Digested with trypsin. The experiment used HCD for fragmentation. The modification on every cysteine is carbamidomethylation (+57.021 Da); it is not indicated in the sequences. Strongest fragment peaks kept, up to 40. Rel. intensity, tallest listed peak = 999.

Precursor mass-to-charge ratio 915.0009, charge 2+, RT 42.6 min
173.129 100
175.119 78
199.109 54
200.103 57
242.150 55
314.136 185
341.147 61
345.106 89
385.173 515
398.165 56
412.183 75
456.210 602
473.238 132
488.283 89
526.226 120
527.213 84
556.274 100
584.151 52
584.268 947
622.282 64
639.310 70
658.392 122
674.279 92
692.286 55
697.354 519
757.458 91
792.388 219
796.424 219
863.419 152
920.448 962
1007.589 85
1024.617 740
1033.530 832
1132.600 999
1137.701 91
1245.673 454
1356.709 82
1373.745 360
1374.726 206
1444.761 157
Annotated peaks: a2 173.13, b5-H2O 412.18, y4 488.28, b6-H2O 527.21, y6 658.39, b7-H2O 674.28, b7 692.29, y7 757.46, y10-NH3 1007.59, y10 1024.62, y11 1137.70
Putative peptide: SLDGGDFLPGLVGLNNLK, fairly high, 90%
Modified residues: none | Mass error: +7.8 ppm | Precursor neutral mass: 1827.987 Da